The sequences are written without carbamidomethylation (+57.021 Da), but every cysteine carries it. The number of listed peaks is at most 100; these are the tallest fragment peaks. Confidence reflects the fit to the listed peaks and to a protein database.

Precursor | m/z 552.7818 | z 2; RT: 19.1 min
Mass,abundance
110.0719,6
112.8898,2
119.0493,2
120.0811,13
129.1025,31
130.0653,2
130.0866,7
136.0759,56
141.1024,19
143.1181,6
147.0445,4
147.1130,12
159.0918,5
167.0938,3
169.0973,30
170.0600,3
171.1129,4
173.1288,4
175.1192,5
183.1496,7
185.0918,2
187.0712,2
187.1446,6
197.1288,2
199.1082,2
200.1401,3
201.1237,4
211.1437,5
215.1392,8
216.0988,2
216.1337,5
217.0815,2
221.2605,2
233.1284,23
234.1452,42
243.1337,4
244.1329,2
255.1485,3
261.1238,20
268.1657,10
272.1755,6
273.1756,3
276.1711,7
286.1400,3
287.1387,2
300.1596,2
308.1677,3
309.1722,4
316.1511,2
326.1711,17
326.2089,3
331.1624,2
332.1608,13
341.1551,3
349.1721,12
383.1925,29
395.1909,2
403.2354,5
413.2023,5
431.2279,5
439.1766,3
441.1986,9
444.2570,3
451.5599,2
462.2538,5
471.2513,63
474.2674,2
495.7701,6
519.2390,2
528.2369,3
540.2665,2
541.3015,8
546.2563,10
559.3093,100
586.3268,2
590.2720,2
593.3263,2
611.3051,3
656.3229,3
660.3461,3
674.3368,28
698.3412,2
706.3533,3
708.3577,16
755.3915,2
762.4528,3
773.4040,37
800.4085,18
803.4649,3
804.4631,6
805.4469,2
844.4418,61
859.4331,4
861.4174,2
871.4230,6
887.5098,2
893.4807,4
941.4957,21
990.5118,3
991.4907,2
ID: YPAVDPLDSK
Est. probability: 99%
Runners-up: none in contention
Theoretical neutral mass: 1103.5499 Da
Share of listed intensity explained: 76%
Backbone bonds with an ion: 9 of 9
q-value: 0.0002
Protein: ATP synthase subunit beta, mitochondrial (ATP2, P00830)
Location: 378-387
Termini: one end was not made by the enzyme
Residues whose order the peaks leave open: none
Peak annotations: 129.1025: y1-H2O, 130.0866: y1-NH3, 136.0759: Y immonium, 141.1024: int PA-CO, 143.1181: int AV-CO, 147.1130: y1, 169.0973: int PA, 171.1129: int AV, 183.1496: int PL-CO, 211.1437: int PL, 216.1337: y2-H2O, 233.1284: a2, 234.1452: y2, 261.1238: b2, 268.1657: int PAV, 286.1400: int AVD, 316.1511: int LDS, 326.1711: int DPL, 331.1624: y3-H2O, 332.1608: b3, 349.1721: y3, 383.1925: int PAVD, 403.2354: a4, 413.2023: int PLDS, 431.2279: b4, 441.1986: int DPLD, 462.2538: y4, 471.2513: y9++, 541.3015: y5-H2O, 546.2563: b5, 559.3093: y5, 593.3263: int PAVDPL, 656.3229: y6-H2O, 674.3368: y6, 755.3915: y7-H2O, 773.4040: y7, 844.4418: y8, 871.4230: b8, 941.4957: y9

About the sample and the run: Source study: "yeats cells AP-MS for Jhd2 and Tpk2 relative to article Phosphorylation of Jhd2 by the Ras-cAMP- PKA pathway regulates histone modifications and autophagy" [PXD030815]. The sample is from Saccharomyces cerevisiae. Sample details: material: affinity-purified protein complexes from cell lysate; medium: YPD rich medium; time: grown to OD600 1.0; extract: anti-FLAG or IgG bead affinity purification, on-bead trypsin digest. Protease for the digest: trypsin. Which instrument and fragmentation? Q Exactive HF and HCD.